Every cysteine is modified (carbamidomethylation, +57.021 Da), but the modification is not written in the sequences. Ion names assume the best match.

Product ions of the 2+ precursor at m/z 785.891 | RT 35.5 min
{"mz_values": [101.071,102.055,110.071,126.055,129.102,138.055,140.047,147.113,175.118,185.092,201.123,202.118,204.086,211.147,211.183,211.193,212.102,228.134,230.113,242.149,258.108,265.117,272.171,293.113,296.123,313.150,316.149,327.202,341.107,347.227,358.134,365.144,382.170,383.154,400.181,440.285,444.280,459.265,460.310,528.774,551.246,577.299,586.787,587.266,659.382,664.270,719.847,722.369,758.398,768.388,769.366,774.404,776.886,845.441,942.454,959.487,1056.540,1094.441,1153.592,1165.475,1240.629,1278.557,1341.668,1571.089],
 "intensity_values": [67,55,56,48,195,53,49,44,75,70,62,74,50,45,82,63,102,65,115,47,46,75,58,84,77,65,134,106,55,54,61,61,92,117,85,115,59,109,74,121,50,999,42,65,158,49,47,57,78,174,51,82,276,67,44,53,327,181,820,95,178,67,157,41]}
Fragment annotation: 175.118 is y1 | 459.265 is y4 | 659.382 is y6 | 774.404 is y7 | 845.441 is y8 | 959.487 is y9 | 1056.540 is y10 | 528.774 is y10++ | 1153.592 is y11 | 577.299 is y11++ | 1240.629 is y12 | 1341.668 is y13 | 230.113 is b2 | 942.454 is y9-NH3 | 212.102 is b2-H2O | 313.150 is b3-H2O | 400.181 is b4-H2O | 101.071 is a1 | 202.118 is a2 | 776.886 is precursor-H2O++ | 185.092 is int SP | 201.123 is int SI | 228.134 is int NL | 316.149 is int DSI
Match: QTTSPPNADSIGNLR - confident, 99%
Chemical formula: C64H107N21O25 | Cleavages seen: 10 of 14 | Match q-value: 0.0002 | From protein: LOW QUALITY PROTEIN: unconventional myosin-X-like (LOC116299209, A0A6P8ICV7) | Measured neutral mass: 1569.767 Da | Residues the ladder does not order: Q1-T2, S10-I11, G12-L14

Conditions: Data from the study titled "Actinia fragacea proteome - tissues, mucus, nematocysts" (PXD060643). Species of origin: Actinia fragacea. Sample conditions: material: nematocysts; extract: SDT buffer protein extract, trypsin digest. Enzymatic digestion was performed using trypsin. Instrument of acquisition: Q Exactive HF.